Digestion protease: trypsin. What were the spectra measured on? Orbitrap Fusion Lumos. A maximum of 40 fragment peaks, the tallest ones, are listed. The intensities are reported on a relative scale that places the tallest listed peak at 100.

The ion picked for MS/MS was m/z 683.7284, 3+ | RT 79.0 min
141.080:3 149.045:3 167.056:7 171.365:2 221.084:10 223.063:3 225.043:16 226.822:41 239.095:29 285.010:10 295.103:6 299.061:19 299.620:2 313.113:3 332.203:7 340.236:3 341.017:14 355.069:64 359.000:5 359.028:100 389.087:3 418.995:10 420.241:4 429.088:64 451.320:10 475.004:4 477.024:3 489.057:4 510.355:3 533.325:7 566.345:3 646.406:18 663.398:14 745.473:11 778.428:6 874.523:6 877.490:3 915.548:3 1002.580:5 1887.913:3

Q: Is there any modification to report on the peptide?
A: Yes, it carries a TMTpro tag on the N-terminus and a TMTpro tag on K13.

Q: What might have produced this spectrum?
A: (tmtpro)-DIIVEQLGVDPDK(tmtpro), 0.99

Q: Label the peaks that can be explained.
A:
* 451.32 = y1
* 566.35 = y2
* 663.40 = y3
* 332.20 = y3(2+)
* 778.43 = y4
* 877.49 = y5
* 420.24 = b1
* 533.33 = b2
* 646.41 = b3
* 745.47 = b4
* 874.52 = b5
* 1002.58 = b6

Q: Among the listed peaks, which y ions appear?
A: y1, y2, y3, y4 and y5.

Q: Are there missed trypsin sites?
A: Missed cleavages: none.

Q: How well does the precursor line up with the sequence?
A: By calculation the m/z is 683.7290, which means an error of -0.8 ppm.